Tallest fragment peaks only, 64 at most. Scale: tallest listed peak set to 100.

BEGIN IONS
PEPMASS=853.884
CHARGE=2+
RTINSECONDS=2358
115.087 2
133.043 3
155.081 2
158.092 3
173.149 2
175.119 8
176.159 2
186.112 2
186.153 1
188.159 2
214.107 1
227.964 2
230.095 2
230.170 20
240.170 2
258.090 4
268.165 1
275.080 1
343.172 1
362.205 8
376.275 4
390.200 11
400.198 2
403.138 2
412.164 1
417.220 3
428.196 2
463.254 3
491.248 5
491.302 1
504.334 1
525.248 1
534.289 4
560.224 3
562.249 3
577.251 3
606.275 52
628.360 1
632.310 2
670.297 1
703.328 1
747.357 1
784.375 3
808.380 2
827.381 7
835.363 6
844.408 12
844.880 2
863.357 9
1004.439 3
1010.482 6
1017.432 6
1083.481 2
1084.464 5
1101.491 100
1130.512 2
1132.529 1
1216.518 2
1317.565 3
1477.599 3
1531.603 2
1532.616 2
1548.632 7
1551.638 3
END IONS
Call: [+229.1629]-C[+57.0215]TDPC[+57.0215]PGIC[+57.0215]GGGAR
Certainty: confident, 99%
Modified residues: a TMT 6/10/11-plex tag on the N-terminus, carbamidomethylation on C1, carbamidomethylation on C5 and carbamidomethylation on C9 | Protein: Dumpy, isoform Q (dpy, M9PB30) | Protein's organism: Drosophila melanogaster | Order not shown by the fragments: G10-A13
Peak identities: y1 (175.12); y5 (417.22); y6 (577.25); y8 (747.36); y9 (844.41); y10 (1004.44); y11 (1101.49); y12 (1216.52); y13 (1317.57); b1 (390.20); b2 (491.25); b3 (606.28); b4 (703.33); b5 (863.36); b7 (1017.43); b8 (1130.51); y1-NH3 (158.09); y4-NH3 (343.17); y6-NH3 (560.22); y9-NH3 (827.38); y11-NH3 (1084.46); a1 (362.21); a2 (463.25); a5 (835.36); prec-H2O^2 (844.88); PG internal (155.08); PC[+57.0215]-CO internal (230.10); PC[+57.0215] internal (258.09); PGI internal (268.17); C[+57.0215]GG internal (275.08); PC[+57.0215]PG internal (412.16); C[+57.0215]PGI internal (428.20); PC[+57.0215]PGI internal (525.25); imm(C(cam)) (133.04); cleaved tag (230.17)

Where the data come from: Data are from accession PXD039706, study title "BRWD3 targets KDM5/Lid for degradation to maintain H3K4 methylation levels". The origin of the sample is Drosophila melanogaster. Recorded for this sample: material: embryos; time: 18-24 h after egg laying; extract: anti-HA immunoprecipitation; mixed conditions: BRWD3-HA IP and Oregon-R control IP, 3 replicates each. The peptides come from proteins digested with trypsin. The fragmentation method was HCD, and the measurements were made on Orbitrap Fusion.